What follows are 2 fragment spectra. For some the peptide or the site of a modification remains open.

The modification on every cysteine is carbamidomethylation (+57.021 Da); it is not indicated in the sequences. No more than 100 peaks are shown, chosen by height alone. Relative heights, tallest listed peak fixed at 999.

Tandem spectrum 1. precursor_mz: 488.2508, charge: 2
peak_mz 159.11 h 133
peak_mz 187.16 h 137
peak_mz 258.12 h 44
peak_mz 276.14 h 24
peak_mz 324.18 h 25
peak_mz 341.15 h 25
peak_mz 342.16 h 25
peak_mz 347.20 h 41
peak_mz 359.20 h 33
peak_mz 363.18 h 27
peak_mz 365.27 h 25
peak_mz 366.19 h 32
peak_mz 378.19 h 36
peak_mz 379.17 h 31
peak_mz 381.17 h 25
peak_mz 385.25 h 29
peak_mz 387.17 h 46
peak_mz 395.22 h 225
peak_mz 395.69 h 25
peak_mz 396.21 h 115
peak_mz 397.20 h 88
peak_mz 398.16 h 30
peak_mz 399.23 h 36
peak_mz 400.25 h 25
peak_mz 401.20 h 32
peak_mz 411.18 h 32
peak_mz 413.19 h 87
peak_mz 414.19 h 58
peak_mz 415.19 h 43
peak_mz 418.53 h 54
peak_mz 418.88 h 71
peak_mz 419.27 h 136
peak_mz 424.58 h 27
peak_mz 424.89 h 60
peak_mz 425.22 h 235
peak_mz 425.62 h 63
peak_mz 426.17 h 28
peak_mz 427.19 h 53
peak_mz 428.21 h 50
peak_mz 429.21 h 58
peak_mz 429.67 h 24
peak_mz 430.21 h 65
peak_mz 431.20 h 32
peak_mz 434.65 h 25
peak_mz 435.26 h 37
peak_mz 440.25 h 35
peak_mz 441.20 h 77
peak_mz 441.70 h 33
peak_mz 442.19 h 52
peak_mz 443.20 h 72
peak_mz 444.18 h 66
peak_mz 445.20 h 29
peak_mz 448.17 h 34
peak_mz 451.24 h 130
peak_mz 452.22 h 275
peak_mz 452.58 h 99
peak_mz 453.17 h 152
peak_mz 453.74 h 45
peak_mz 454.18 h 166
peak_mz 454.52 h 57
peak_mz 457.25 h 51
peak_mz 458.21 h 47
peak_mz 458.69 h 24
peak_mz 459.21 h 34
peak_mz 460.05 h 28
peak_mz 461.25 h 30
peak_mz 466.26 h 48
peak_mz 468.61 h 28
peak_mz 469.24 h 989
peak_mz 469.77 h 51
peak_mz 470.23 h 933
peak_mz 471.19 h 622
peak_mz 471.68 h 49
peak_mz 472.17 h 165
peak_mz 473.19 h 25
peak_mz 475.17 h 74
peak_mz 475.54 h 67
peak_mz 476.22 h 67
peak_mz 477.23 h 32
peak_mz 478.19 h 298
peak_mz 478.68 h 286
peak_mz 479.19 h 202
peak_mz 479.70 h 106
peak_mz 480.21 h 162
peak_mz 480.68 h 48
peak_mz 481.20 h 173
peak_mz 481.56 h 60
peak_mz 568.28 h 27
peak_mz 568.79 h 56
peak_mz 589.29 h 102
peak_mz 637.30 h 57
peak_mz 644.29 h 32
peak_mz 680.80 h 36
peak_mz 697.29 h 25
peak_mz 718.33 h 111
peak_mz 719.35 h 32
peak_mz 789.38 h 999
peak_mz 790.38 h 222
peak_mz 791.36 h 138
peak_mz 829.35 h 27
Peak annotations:
y2: 276.14
y3: 347.20
y5: 589.29
y6: 718.33
y7: 789.38
y7²⁺: 395.22
b2: 187.16
b4: 387.17
b8: 829.35
a2: 159.11
y6 isotope: 719.35
y7 isotope: 790.38
Assignment: SVAELEAEK (0.98)
Modified residues: none
Mass error: -5.1 ppm

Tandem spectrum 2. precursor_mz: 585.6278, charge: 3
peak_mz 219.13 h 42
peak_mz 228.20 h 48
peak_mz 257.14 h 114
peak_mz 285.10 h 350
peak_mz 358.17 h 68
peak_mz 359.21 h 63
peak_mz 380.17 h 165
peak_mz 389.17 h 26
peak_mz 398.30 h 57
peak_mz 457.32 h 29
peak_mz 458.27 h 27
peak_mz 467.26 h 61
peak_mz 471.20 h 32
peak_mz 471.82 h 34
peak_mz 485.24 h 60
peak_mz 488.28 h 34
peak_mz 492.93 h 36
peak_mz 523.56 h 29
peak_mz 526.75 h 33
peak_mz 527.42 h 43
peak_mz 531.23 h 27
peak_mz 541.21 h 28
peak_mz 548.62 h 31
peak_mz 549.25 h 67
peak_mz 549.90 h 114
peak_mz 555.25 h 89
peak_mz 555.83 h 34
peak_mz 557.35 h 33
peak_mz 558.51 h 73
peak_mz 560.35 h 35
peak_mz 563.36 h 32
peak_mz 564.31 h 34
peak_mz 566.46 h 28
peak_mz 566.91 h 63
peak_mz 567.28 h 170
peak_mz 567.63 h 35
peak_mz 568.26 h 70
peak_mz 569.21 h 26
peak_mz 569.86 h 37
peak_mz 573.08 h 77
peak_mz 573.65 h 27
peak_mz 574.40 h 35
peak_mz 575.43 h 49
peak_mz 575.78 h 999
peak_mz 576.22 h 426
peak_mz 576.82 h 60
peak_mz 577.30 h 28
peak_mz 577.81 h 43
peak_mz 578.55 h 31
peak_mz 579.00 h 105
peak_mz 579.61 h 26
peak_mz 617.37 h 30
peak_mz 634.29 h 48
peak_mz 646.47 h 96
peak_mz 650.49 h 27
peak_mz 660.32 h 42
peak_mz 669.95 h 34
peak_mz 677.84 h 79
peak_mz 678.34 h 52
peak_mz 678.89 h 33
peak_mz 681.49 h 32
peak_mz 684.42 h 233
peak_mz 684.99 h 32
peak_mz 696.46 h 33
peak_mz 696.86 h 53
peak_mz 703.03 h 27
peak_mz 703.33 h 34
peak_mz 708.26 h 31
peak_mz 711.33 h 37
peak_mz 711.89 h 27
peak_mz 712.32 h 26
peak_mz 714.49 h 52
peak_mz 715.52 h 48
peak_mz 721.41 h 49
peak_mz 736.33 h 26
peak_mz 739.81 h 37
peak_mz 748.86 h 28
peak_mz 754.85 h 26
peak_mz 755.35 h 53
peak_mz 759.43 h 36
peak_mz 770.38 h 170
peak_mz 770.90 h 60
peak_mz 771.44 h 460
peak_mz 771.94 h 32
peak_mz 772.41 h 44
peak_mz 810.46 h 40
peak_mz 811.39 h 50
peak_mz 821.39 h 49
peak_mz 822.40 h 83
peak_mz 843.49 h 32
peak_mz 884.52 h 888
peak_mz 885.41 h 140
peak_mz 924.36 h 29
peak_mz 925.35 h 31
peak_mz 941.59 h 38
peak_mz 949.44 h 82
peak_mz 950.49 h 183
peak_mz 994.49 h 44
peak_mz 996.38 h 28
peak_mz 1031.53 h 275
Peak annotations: no ion series assigned
Assignment: no peptide assigned

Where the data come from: The enzyme used for digestion was trypsin. Fragment tolerance: 0.5 m/z.